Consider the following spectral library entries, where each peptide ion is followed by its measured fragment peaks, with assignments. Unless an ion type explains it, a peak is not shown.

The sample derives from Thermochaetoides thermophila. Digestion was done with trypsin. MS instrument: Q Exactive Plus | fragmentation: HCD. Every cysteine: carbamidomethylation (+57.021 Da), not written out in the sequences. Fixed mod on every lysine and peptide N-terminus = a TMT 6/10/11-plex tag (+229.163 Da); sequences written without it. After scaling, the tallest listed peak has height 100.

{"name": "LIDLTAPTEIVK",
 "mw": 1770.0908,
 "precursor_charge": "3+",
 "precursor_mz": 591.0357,
 "m_z": [171.112, 181.097, 197.128, 199.107, 213.086, 215.138, 230.169, 231.097, 310.139, 315.258, 328.149, 343.253, 376.274, 441.233, 449.282, 456.337, 458.288, 475.343, 571.364, 588.427, 656.452, 684.447, 699.458, 717.469, 757.500, 767.485, 785.495, 800.507, 818.517, 838.522, 856.532, 897.559, 915.569, 1036.624, 1054.633, 1183.674],
 "rel_int": [12, 16, 3, 12, 2, 3, 10, 4, 21, 3, 20, 7, 70, 6, 3, 9, 13, 100, 45, 48, 2, 30, 6, 34, 5, 40, 66, 3, 28, 29, 94, 7, 26, 3, 3, 12],
 "ann": ["internal-PT-CO", "internal-PT-H2O", "internal-LT-H2O", "internal-PT", "internal-TE-H2O", "internal-LT", "whole tag", "internal-TE", "internal-PTE-H2O", "a1+", "internal-PTE", "b1+", "y1+", "internal-PTEI", "y6-H2O++", "b2+", "y6++", "y2+", "b3+", "y3+", "a4+", "b4+", "y4-H2O+", "y4+", "a5+", "b5-H2O+", "b5+", "y5-H2O+", "y5+", "b6-H2O+", "b6+", "y6-H2O+", "y6+", "b8-H2O+", "b8+", "b9+"]}
How sure: 99%

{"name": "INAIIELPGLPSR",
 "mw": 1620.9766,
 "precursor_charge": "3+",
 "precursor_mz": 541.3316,
 "m_z": [102.055, 155.081, 175.119, 215.139, 230.170, 243.133, 268.165, 299.170, 313.684, 342.176, 343.253, 359.203, 457.296, 472.287, 500.339, 528.333, 608.350, 609.334, 613.423, 626.361, 641.417, 726.507, 739.445, 754.501, 850.478, 855.549, 868.488, 883.543, 981.572, 996.627],
 "rel_int": [3, 6, 3, 3, 1, 7, 3, 2, 17, 9, 2, 12, 7, 4, 5, 40, 2, 4, 6, 100, 61, 1, 10, 26, 2, 4, 11, 49, 5, 4],
 "ann": ["immonium E", "internal-PG", "y1+", "internal-IE-CO", "whole tag", "internal-IE", "internal-LPG", "internal-NAI", "y6++", "y3-NH3+", "b1+", "y3+", "b2+", "y4+", "a3+", "b3+", "y6-H2O+", "y6-NH3+", "a4+", "y6+", "b4+", "a5+", "y7+", "b5+", "y8-H2O+", "a6+", "y8+", "b6+", "y9+", "b7+"]}
How sure: 99%

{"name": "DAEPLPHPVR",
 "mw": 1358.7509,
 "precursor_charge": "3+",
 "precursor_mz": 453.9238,
 "m_z": [102.055, 110.071, 158.092, 169.133, 175.118, 197.128, 207.124, 230.169, 235.118, 254.653, 257.160, 303.179, 345.196, 353.231, 354.212, 371.239, 388.238, 416.233, 490.286, 491.270, 508.298, 517.281, 527.265, 545.276, 588.325, 605.350, 642.328, 718.435, 727.418, 737.401, 755.412, 815.488],
 "rel_int": [2, 6, 1, 2, 11, 3, 6, 4, 15, 5, 1, 8, 4, 1, 9, 39, 3, 16, 1, 2, 12, 8, 2, 100, 3, 60, 15, 3, 11, 1, 25, 3],
 "ann": ["immonium E", "immonium H", "y1-NH3+", "internal-PV-CO", "y1+", "internal-PV", "internal-PH-CO", "whole tag", "internal-PH", "y4++", "y2-NH3+", "y5++", "b1+", "y3-H2O+", "y3-NH3+", "y3+", "a2+", "b2+", "y4-H2O+", "y4-NH3+", "y4+", "a3+", "b3-H2O+", "b3+", "y5-NH3+", "y5+", "b4+", "y6+", "a5+", "b5-H2O+", "b5+", "y7+"]}
How sure: 99%

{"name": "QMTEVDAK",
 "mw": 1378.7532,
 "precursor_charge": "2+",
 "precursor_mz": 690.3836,
 "m_z": [230.169, 330.232, 358.227, 376.274, 447.311, 461.272, 489.267, 562.338, 590.314, 661.407, 681.376, 681.868, 719.356, 790.446, 818.426, 891.496, 933.450, 1004.484, 1022.533],
 "rel_int": [88, 14, 51, 33, 100, 6, 21, 22, 13, 20, 21, 29, 33, 16, 20, 32, 92, 18, 44],
 "ann": ["whole tag", "a1+", "b1+", "y1+", "y2+", "a2+", "b2+", "y3+", "b3+", "y4+", "precursor-H2O++", "precursor-NH3++", "b4+", "y5+", "b5+", "y6+", "b6+", "b7+", "y7+"]}
How sure: 99%

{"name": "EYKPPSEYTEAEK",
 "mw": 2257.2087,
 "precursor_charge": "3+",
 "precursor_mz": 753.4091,
 "m_z": [230.170, 331.218, 359.212, 376.274, 440.269, 488.797, 505.318, 522.275, 576.354, 580.838, 645.359, 690.346, 705.396, 726.890, 747.405, 777.415, 806.445, 832.933, 841.935, 868.971, 877.456, 879.534, 941.978, 950.506, 969.506, 1098.547, 1282.633, 1379.683],
 "rel_int": [100, 10, 29, 42, 64, 11, 29, 12, 49, 19, 66, 36, 35, 34, 59, 21, 42, 11, 38, 14, 23, 40, 22, 21, 38, 17, 21, 73],
 "ann": ["whole tag", "a1+", "b1+", "y1+", "b3++", "b4++", "y2+", "b2+", "y3+", "b6++", "b7++", "y10++", "y4+", "b8++", "precursor-H2O+++", "b9++", "y5+", "b10-H2O++", "b10++", "y11++", "b11++", "b3+", "b12++", "y12++", "y6+", "y7+", "y9+", "y10+"]}
How sure: 99%